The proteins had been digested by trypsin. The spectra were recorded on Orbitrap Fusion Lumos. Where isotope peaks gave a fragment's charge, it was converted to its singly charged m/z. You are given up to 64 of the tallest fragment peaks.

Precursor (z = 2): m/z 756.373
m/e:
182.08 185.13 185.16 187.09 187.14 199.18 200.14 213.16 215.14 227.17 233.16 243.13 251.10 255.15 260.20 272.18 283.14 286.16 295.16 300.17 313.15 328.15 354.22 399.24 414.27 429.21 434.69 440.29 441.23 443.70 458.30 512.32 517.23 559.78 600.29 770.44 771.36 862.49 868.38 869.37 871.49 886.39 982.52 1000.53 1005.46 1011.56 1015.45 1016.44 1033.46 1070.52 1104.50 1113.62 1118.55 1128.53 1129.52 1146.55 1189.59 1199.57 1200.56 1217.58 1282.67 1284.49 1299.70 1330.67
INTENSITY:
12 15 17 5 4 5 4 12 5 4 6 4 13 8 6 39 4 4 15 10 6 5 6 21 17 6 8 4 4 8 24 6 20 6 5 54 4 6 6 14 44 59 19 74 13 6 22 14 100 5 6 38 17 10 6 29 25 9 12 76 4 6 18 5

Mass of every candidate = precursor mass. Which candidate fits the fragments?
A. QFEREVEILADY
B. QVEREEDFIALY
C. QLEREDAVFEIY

B. Matches among the b and y ions: 2 for A, 10 for B and 5 for C.

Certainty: confident
Labelled peaks: 1033.46 -> b8 | 1217.58 -> b10 | 886.39 -> b7 | 1146.55 -> b9 | 1189.59 -> a10 | 1015.45 -> b8-H2O | 517.23 -> b8^2 | 1118.55 -> a9 | 295.16 -> y2 | 185.13 -> int. IA | 869.37 -> b7-NH3 | 1016.44 -> b8-NH3 | 1005.46 -> a8 | 182.08 -> y1 | 1200.56 -> b10-NH3 | 1128.53 -> b9-H2O | 1199.57 -> b10-H2O | 443.70 -> b7^2 | 434.69 -> b7-H2O^2 | 1129.52 -> b9-NH3 | 868.38 -> b7-H2O | 1330.67 -> b11 | 600.29 -> b10-H2O^2 | 200.14 -> a2 | 771.36 -> b6